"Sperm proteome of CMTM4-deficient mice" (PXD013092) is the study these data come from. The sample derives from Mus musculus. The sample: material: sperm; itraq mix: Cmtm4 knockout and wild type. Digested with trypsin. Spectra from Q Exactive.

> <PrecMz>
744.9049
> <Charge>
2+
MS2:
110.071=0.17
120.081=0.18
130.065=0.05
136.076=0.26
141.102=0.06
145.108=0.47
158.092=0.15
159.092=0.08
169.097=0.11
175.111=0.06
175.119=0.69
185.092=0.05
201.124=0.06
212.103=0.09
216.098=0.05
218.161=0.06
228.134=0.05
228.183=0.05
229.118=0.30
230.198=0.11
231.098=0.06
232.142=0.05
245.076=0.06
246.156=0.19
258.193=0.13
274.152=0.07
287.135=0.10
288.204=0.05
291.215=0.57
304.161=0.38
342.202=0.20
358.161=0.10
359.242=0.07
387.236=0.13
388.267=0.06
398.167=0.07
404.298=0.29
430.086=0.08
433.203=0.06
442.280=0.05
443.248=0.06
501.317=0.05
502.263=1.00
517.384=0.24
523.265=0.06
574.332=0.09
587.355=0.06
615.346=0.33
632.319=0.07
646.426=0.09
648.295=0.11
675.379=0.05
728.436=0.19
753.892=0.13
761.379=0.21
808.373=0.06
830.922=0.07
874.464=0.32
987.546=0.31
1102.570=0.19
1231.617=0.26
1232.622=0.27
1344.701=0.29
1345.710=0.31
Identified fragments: 175.119 (y_1), 304.161 (y_2), 433.203 (y_3), 648.295 (y_5), 761.379 (y_6), 874.464 (y_7), 987.546 (y_8), 1102.570 (y_9), 1231.617 (y_10), 258.193 (b_1), 387.236 (b_2), 502.263 (b_3), 615.346 (b_4), 728.436 (b_5), 158.092 (y_1-NH3), 287.135 (y_2-NH3), 230.198 (a_1), 359.242 (a_2), 587.355 (a_4), 201.124 (DI-CO internal), 216.098 (NT internal), 228.134 (LN internal), 229.118 (DI internal), 231.098 (TE internal), 245.076 (ED internal), 342.202 (DII internal), 358.161 (EDI internal), 145.108 (whole tag), 1232.622 (y_10 M+1)
Suggested sequence: [iTRAQ4plex]-LEDIILNTEER [near certain, 99%]
Formula: C61[13C]3H109N16[15N]O23
Intensity explained: 60%
Cleavages seen: 9 of 10
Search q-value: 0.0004
Organism: Mus musculus
Order not fixed by the main ion series: N7-T8